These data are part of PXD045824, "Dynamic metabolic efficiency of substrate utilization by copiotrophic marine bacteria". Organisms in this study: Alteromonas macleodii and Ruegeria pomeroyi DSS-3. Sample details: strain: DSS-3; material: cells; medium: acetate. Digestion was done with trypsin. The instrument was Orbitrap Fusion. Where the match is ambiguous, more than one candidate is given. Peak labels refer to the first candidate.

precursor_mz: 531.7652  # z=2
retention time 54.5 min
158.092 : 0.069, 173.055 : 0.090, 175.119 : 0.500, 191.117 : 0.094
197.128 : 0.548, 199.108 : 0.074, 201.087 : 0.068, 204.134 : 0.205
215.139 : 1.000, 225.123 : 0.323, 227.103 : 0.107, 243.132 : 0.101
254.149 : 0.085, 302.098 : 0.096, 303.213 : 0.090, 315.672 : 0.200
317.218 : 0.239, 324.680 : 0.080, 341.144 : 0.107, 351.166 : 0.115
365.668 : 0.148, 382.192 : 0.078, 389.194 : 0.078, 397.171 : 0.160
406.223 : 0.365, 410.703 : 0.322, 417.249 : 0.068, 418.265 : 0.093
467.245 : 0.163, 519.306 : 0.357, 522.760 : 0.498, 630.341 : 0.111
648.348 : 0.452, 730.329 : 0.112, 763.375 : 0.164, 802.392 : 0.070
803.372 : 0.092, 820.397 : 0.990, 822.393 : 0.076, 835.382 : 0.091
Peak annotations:
m/z 175.119: y1 +R
m/z 303.213: y2 +K
m/z 406.223: y3 +C
m/z 519.306: y4 +L
m/z 648.348: y5 +E
m/z 324.680: y5++
m/z 763.375: y6 +D
m/z 382.192: y6++
m/z 820.397: y7 +G
m/z 410.703: y7++
m/z 467.245: y8++ +L
m/z 243.132: b2 +EL
m/z 158.092: y1-NH3
m/z 389.194: y3-NH3
m/z 630.341: y5-H2O
m/z 315.672: y5-H2O++
m/z 802.392: y7-H2O
m/z 803.372: y7-NH3
m/z 225.123: b2-H2O
m/z 397.171: b4-H2O
m/z 215.139: a2
m/z 522.760: prec-H2O++
m/z 173.055: internal GD
m/z 302.098: internal GDE
Candidates:
1. ELGDELCKR, probability 0.99
PTMs: none
Theoretical neutral mass: 1061.5175 Da
Mass error: -1.6 ppm
Matched intensity: 74%
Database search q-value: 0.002
Source protein: His/Glu/Gln/Arg/opine family ABC transporter, periplasmic His/Glu/Gln/Arg/opine family-binding protein (SPO1306, Q5LTV6)
Protein's organism: Ruegeria pomeroyi
Measured neutral mass: 1061.516 Da
Residues the ladder does not order: none